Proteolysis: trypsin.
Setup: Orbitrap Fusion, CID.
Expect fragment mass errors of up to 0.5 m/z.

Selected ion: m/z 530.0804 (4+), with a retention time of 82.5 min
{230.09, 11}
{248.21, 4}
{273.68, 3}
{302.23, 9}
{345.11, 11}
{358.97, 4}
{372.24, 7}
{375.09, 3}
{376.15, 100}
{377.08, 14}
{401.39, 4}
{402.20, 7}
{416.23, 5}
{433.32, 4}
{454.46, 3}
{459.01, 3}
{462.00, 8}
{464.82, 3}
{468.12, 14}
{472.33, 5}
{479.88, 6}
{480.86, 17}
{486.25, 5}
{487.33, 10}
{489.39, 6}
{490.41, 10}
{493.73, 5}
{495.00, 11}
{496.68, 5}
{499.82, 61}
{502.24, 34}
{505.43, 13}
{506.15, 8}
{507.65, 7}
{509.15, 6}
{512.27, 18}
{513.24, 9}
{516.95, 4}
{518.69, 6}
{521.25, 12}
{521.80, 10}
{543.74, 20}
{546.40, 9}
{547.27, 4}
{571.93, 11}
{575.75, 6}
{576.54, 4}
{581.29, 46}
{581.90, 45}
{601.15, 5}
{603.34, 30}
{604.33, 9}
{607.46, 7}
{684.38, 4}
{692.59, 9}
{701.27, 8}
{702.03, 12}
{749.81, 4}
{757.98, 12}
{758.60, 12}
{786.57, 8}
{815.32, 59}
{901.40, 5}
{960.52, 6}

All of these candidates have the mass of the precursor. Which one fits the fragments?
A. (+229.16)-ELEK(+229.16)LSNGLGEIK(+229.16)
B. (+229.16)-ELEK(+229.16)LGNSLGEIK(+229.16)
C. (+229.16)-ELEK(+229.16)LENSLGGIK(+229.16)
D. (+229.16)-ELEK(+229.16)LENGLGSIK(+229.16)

(C)
Tally of matched b and y ions: 9 for A, 10 for B, 18 for C and 12 for D.

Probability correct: 0.99
Peak annotations: y1 376.15 | y2 489.39 | y3 546.40 | y4 603.34 | y4++ 302.23 | y6++ 402.20 | b4++ 479.88 | b9++ 757.98 | b10++ 786.57 | b11++ 815.32 | b8-H2O++ 692.59 | y1 isotope 377.08 | y3 isotope 547.27 | y4 isotope 604.33